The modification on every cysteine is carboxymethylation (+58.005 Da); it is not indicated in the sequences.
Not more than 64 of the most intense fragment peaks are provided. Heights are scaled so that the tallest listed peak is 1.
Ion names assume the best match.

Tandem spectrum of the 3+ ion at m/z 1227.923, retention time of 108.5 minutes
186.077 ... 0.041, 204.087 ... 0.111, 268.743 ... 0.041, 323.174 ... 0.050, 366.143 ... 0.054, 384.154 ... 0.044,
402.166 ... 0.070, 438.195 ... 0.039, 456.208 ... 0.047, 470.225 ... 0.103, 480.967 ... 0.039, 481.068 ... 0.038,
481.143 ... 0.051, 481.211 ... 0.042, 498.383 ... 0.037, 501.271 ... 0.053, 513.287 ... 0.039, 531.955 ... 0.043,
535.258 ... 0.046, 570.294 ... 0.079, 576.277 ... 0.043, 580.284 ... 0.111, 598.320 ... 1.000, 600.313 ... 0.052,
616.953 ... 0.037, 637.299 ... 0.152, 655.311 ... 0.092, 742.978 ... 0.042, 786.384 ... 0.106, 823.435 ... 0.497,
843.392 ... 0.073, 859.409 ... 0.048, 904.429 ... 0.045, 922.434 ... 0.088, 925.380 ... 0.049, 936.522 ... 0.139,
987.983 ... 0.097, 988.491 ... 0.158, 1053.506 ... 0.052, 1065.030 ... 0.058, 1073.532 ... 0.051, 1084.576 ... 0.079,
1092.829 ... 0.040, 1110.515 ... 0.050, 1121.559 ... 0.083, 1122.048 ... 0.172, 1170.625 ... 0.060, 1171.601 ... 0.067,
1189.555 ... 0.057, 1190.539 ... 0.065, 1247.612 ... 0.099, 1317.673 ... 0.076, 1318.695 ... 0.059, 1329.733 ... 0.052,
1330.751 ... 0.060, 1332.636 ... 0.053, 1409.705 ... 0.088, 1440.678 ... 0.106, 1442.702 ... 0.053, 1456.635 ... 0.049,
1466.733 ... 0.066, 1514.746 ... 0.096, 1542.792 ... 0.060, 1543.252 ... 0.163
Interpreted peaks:
y4 501.271
y5 598.320
y7 823.435
y8 936.522
y10 1170.625
y18++ 987.983
y20++ 1065.030
y21++ 1121.559
b5 402.166
b8 655.311
b11 922.434
b14 1189.555
b17 1440.678
b5-H2O 384.154
b6-H2O 481.211
b7-H2O 580.284
b8-H2O 637.299
b11-H2O 904.429
internal PQP 323.174
internal PP[Oxidation]GP[Oxidation]PG 535.258
y18++ isotope 988.491
ID: TGDAGPVGPP[Oxidation]GP[Oxidation]PGPPGP[Oxidation]PGPPSGGFDFSFLPQPPQEK 0.15 or TGDAGPVGP[Oxidation]PGPP[Oxidation]GPPGP[Oxidation]PGPPSGGFDFSFLPQPPQEK 0.15
Positional isomers that this scan does not fully resolve.
Neutral mass: 3680.747 Da

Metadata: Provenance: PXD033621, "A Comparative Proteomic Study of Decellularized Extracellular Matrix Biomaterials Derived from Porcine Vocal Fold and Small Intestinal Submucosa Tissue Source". Sampled organism(s): Sus scrofa. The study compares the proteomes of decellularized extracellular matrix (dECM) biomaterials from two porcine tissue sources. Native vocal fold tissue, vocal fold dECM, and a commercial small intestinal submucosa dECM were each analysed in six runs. Recorded for this sample: material: vocal fold; treatment: decellularized. Protease used: trypsin. Mass spectrometer used: Orbitrap Fusion.